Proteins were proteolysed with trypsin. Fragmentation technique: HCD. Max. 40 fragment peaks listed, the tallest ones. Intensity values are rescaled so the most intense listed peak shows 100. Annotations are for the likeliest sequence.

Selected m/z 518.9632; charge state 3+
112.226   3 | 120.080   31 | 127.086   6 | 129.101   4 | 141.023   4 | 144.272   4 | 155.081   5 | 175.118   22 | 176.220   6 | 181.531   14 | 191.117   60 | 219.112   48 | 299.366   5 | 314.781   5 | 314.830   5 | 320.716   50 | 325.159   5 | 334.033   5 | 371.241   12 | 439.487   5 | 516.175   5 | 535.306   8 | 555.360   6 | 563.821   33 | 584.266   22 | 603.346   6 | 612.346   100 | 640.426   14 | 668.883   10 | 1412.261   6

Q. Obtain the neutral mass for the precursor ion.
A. It comes to 1553.868 Da, via (m/z − 1.00728) × 3.

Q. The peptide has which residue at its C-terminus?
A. The residue is arginine (R).

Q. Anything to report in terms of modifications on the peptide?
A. No, none to report.

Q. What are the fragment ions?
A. 175.118 [y1 +R], 371.241 [y3 +PV], 640.426 [y5 +LR], 320.716 [y5(2+)], 535.306 [y9(2+)], 563.821 [y10(2+) +G], 612.346 [y11(2+) +P], 668.883 [y12(2+) +L], 219.112 [b2 +AF], 603.346 [y11-H2O(2+)], 191.117 [a2], 127.086 [internal PG-CO], 155.081 [internal PG], 584.266 [internal PGSQVD], 120.080 [Imm-F]

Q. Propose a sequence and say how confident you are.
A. AFLPGSQVDLRPVR (99%)